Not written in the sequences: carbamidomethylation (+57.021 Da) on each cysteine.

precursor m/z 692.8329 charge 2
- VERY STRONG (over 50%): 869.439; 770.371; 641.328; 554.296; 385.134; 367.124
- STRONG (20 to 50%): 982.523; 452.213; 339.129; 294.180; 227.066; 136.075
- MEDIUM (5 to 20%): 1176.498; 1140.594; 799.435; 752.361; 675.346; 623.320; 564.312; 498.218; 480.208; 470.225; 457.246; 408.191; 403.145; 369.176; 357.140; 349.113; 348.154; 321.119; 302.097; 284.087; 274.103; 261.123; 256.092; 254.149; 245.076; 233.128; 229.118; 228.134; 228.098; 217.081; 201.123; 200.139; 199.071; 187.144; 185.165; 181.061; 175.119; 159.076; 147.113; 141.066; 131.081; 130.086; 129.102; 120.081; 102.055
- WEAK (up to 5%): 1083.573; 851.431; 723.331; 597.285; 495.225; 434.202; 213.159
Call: EDGTIVESPYFK
P(correct): 99%
Chemical formula: C63H93N13O22; Monoisotopic mass: 1383.6558 Da; Precursor mass error: -3.3 ppm; Share of listed intensity explained: 71%; Bonds covered: 10 of 11; Protein: Carbohydrate binding family 6 (PBR_2262, D7SFG7); Position in protein: 289-300; Observed mass: 1383.651 Da
Ion assignments:
102.055	a1
120.081	imm F
129.102	y1-H2O
130.086	y1-NH3
131.081	int(GT-CO)
136.075	imm Y
141.066	int(GT-H2O)
147.113	y1
159.076	int(GT)
185.165	int(IV-CO)
201.123	int(VE-CO)
213.159	int(IV)
217.081	a2
227.066	b2-H2O
229.118	int(VE)
233.128	int(PY-CO)
245.076	b2
261.123	int(PY)
274.103	a3
284.087	b3-H2O
294.180	y2
302.097	b3
348.154	int(SPY)
385.134	b4-H2O
403.145	b4
408.191	int(PYF)
457.246	y3
495.225	int(SPYF)
498.218	b5-H2O
554.296	y4
597.285	b6-H2O
623.320	y5-H2O
641.328	y5
752.361	y6-H2O
770.371	y6
851.431	y7-H2O
869.439	y7
982.523	y8
1083.573	y9
1140.594	y10

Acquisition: The sample was prepared from Segatella baroniae B14. The sample: strain: B14; material: cells; medium: M2-B. Proteolysis: trypsin. Spectra from Q Exactive HF, fragmentation method HCD.